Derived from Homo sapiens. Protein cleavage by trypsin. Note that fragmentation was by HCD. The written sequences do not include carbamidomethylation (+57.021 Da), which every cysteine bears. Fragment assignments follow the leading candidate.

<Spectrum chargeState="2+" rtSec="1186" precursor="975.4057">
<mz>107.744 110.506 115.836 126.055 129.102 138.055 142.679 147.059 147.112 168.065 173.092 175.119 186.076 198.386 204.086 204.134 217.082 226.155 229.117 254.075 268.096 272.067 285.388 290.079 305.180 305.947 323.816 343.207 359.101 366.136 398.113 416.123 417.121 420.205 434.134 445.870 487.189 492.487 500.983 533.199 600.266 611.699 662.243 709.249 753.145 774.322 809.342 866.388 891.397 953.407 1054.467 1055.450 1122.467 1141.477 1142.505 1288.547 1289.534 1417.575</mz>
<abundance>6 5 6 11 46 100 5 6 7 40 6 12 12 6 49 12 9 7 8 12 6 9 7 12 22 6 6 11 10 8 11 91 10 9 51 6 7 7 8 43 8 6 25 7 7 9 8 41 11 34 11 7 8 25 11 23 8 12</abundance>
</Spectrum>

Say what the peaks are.
147.112: y1, 204.134: y2, 305.180: y3, 420.205: y4, 866.388: y9, 953.407: y10, 1054.467: y11, 1141.477: y12, 1288.547: y13, 290.079: b2, 434.134: b4, 533.199: b5, 662.243: b6, 129.102: y1-H2O, 272.067: b2-H2O, 359.101: b3-H2O, 416.123: b4-H2O, 217.082: internal TD, 229.117: internal VE

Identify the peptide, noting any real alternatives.
(+42.01)-SCSGVEFSTSGSSNTDTGK
Estimated confidence: 99%
Other possibilities: n/a

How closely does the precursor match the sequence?
Error +0.6 ppm vs. calculated m/z 975.4051.